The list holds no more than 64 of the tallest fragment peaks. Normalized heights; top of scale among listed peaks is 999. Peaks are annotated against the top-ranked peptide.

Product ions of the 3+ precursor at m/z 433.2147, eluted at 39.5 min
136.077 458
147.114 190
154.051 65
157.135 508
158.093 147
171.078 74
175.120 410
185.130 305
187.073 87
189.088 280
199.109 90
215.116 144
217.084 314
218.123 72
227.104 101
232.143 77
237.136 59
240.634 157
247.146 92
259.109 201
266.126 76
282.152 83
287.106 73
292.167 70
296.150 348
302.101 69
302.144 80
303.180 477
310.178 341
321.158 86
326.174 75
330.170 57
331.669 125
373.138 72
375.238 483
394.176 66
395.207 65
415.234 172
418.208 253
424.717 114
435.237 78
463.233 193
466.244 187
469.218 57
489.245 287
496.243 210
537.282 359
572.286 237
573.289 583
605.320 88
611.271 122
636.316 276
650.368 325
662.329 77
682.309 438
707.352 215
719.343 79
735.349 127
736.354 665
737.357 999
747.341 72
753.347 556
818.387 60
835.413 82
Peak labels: 175.120 (y1+), 232.143 (y2+), 303.180 (y3+), 418.208 (y4+), 489.245 (y5+), 636.316 (y6+), 707.352 (y7+), 835.413 (y8+), 227.104 (b2+), 326.174 (b3+), 463.233 (b4+), 296.150 (b5++), 662.329 (b6+), 331.669 (b6++), 158.093 (y1-NH3+), 215.116 (y2-NH3+), 818.387 (y8-NH3+), 199.109 (a2+), 435.237 (a4+)
Likeliest peptide: PEVHQAFADAGR, 90%
Chemical formula: C56H84N18O18
Monoisotopic mass: 1296.6211 Da
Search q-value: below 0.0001
Species: Bombyx mori
Order not shown by the fragments: P1-E2

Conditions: Taxon: Bombyx mori. The sample: material: whole animal; time: egg, freshly laid (white); stage: egg. The protein sample was treated with trypsin for digestion. Spectra from Orbitrap Exploris 480, fragmentation method HCD.